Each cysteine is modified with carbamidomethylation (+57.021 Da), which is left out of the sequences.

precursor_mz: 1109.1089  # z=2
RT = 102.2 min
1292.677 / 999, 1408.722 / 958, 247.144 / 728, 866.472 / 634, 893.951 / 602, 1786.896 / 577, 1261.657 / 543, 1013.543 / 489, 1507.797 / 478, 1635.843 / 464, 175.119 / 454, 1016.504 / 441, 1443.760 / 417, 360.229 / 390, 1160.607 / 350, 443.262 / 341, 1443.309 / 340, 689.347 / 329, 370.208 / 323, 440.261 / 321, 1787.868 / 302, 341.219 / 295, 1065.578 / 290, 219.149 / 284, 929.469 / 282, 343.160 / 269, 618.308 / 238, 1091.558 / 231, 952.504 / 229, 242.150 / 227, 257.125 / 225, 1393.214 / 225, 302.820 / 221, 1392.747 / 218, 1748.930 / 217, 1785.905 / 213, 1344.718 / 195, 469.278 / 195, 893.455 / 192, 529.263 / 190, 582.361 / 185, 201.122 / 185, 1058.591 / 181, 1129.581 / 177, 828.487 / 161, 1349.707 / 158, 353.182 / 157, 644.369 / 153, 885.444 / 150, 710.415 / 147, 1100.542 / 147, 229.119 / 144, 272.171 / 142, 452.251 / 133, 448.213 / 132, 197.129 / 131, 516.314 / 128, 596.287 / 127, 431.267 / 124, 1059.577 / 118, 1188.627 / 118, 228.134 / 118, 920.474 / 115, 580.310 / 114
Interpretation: VLQQLQVFTFFPESLPAPR
Conf.: confident, 99%
Alternatives: none
Mods: none; Calculated monoisotopic mass: 2216.1994 Da; Precursor error: +1.7 ppm; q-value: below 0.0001; From protein: Dynamin-binding protein (Dnmbp, Q6TXD4); Position in protein: 1231-1249; Observed mass: 2216.203 Da; Stretches of unproven order: L2-Q3, P12-L15, P16-A17
Annotation:
y1 +R	175.119
y2 +P	272.171
y4 +PA	440.261
y8	866.472
y9 +F	1013.543
y10 +F	1160.607
y11 +T	1261.657
y12 +F	1408.722
y13 +V	1507.797
y14 +Q	1635.843
y15 +L	1748.930
y18^2 +LQQ	1059.577
b3 +VLQ	341.219
b4 +Q	469.278
b5 +L	582.361
b6 +Q	710.415
b4-NH3	452.251
LQQ internal	370.208

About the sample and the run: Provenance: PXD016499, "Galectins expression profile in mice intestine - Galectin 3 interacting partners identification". Species: Mus musculus. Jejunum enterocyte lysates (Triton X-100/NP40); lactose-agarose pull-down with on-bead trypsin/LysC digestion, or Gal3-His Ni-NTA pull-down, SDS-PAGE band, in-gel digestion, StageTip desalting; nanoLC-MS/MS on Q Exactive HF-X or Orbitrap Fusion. Conditions of this sample: strain: C57BL/6; material: jejunum enterocytes. For digestion, trypsin was used. Frag. method: HCD.